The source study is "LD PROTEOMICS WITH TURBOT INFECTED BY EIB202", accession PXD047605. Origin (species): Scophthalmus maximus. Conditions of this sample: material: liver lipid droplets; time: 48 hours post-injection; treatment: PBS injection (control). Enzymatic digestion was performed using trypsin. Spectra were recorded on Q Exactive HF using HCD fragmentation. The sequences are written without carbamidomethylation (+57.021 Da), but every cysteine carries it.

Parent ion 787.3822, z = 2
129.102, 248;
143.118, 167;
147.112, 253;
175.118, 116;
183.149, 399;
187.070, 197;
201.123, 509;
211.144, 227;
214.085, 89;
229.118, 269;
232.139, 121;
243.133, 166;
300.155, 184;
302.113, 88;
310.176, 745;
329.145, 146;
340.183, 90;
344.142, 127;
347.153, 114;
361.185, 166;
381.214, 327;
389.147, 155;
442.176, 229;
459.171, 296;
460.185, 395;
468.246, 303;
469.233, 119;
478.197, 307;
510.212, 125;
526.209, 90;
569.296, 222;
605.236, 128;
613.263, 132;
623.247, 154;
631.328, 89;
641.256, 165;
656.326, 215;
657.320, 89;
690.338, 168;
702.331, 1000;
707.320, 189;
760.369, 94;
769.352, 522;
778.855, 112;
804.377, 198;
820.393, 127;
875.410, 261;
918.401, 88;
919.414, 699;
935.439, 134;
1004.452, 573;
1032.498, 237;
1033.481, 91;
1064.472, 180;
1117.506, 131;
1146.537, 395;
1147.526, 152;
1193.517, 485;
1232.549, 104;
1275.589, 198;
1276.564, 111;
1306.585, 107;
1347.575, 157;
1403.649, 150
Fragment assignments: 175.118: y(1); 232.139: y(2); 361.185: y(3); 690.338: y(6); 804.377: y(7); 187.070: b(2); 300.155: b(3); 656.326: b(6); 526.209: b(5)-NH3; 778.855: precursor-NH3²⁺
Proposed peptides: {"DALENLNNSEIEGR": "90%"}
Modified residues: none
Chemical formula: C63H104N20O27